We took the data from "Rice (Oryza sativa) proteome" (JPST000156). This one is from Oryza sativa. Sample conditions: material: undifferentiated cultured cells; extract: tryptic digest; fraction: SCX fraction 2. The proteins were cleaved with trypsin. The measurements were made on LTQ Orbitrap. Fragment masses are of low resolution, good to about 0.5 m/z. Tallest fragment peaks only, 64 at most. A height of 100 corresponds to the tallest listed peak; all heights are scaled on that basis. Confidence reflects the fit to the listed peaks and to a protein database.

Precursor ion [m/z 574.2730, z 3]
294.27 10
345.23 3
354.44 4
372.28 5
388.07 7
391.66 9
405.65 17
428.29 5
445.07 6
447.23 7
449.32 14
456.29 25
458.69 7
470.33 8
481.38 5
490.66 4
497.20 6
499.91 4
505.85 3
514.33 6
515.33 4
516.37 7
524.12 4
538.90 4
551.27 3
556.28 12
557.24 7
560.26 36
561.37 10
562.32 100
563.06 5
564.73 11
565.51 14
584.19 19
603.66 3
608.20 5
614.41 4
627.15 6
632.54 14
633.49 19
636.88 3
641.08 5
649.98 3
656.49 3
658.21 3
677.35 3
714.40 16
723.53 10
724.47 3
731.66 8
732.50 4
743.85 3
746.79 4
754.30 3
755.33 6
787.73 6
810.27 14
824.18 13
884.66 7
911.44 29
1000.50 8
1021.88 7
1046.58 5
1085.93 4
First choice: SGKVPDPESTDNAEFK
Match confidence: near certain
Elemental formula: C73H113N19O29; Intensity explained: 39%; Bonds covered: 9 of 15; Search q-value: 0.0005; Order not shown by the fragments: S1-V4, P5-D6, P7-E8, F15-K16
Assigned peaks: y2 294.27 | y5 608.20 | y6 723.53 | y7 824.18 | y8 911.44 | y8^2+ 456.29 | b4 372.28 | b6 584.19 | b8 810.27 | b8^2+ 405.65 | b9^2+ 449.32 | b10^2+ 499.91 | b12^2+ 614.41 | b13^2+ 649.98 | b14^2+ 714.40 | y10-H2O^2+ 560.26 | a6 556.28 | y6 iso1 724.47